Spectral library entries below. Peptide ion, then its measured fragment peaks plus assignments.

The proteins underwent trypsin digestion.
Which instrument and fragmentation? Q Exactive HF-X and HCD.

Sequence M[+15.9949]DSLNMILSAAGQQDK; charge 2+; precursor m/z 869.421
120.082 [26]
129.104 [7] [y1-H2O]
133.088 [31]
143.120 [11]
147.115 [10] [y1]
171.115 [14]
177.114 [8]
185.167 [8]
186.126 [12]
197.131 [14]
204.137 [10]
213.163 [16]
214.158 [27]
242.153 [26]
260.091 [25]
263.073 [27] [b2]
284.200 [34]
300.927 [8]
313.191 [9]
331.168 [8]
332.094 [13] [b3-H2O]
335.196 [9]
341.223 [9]
350.106 [16] [b3]
355.236 [33]
378.171 [9]
383.271 [11]
390.203 [7] [y3]
426.313 [10]
443.234 [13]
445.181 [7] [b4-H2O]
454.308 [34]
468.323 [29]
472.260 [10]
474.190 [8]
514.274 [13]
522.371 [7]
567.395 [11]
575.285 [17] [y5]
577.232 [8] [b5]
587.309 [29]
646.324 [19] [y6]
708.256 [11]
708.379 [7]
717.364 [16] [y7]
804.395 [37] [y8]
846.423 [8]
871.441 [22]
917.481 [47] [y9]
939.418 [8]
970.514 [15]
989.500 [8]
1030.567 [26] [y10]
1034.455 [10]
1109.607 [37]
1161.603 [30] [y11]
1173.607 [100]
1218.571 [18]
1267.684 [43]
1275.654 [18] [y12]
1286.693 [13]
1319.618 [11]
1357.734 [17]
1382.711 [13]
Match probability: 99%

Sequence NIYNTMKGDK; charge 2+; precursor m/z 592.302
106.271 [3]
129.104 [34] [y1-H2O]
130.088 [6] [y1-NH3]
136.077 [11] [imm Y]
141.104 [4]
147.115 [13] [y1]
155.120 [8]
157.136 [2]
183.115 [9]
184.111 [2]
200.142 [100] [a2]
209.094 [6]
218.153 [10]
226.122 [12]
228.137 [25] [b2]
240.137 [2]
244.132 [9] [y2-H2O]
249.162 [2]
258.147 [2]
260.145 [2] [internal-MK]
278.116 [3] [internal-YN]
283.144 [3]
300.941 [3]
315.175 [2]
319.165 [7] [y3]
327.167 [2]
333.179 [2]
345.181 [4]
379.164 [4] [internal-YNT]
391.203 [5] [b3]
394.087 [3]
429.249 [2] [y4-H2O]
447.261 [5] [y4]
464.217 [2]
469.722 [2]
478.735 [11] [y8²⁺]
483.722 [2]
531.266 [2]
535.280 [5] [y9²⁺]
535.773 [2]
540.270 [12]
574.319 [3]
578.305 [5] [y5]
582.771 [2]
583.785 [4] [precursor-NH3²⁺]
600.345 [3]
652.286 [8]
679.354 [8] [y6]
680.345 [2]
751.357 [3]
775.363 [2]
776.358 [2]
793.397 [18] [y7]
810.362 [4]
838.392 [8]
921.408 [2]
938.451 [4] [y8-H2O]
939.440 [17] [y8-NH3]
956.463 [58] [y8]
956.665 [2]
958.440 [2]
966.438 [3]
967.415 [2]
1079.530 [3]
Match probability: 99%